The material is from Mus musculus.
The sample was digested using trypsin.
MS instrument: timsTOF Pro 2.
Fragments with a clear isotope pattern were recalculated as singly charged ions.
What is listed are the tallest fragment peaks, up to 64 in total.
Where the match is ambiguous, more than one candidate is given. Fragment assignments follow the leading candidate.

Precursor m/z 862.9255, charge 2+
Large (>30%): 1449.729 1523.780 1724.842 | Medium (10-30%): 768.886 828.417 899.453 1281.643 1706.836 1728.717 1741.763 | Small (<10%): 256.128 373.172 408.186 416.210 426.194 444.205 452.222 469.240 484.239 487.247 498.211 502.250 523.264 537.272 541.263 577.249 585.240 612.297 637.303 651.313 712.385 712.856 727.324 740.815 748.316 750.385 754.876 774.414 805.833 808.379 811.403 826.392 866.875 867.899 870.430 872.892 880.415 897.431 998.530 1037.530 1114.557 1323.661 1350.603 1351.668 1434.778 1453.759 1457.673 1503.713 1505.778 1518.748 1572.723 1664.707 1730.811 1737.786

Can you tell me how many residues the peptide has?
17 residues in total.

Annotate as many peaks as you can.
828.417 [y(7)], 899.453 [y(8)], 998.530 [y(9)], 1281.643 [y(12)], 1449.729 [y(14)], 768.886 [y(15)++], 373.172 [b(4)], 444.205 [b(5)], 541.263 [b(6)], 612.297 [b(7)], 727.324 [b(8)], 826.392 [b(9)], 897.431 [b(10)], 811.403 [y(7)-NH3], 1518.748 [y(15)-H2O], 426.194 [b(5)-H2O], 808.379 [b(9)-H2O], 416.210 [a(5)], 1724.842 [parent], 256.128 [internal SPA]

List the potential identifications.
STSPAPADVAPAQEDLR (confident, 99%)

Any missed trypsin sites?
None were missed.

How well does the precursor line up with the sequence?
The expected m/z is 862.9261, making the error -0.7 ppm.

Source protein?
Ras GTPase-activating protein-binding protein 1 (G3bp1, P97855), residues 229 to 245.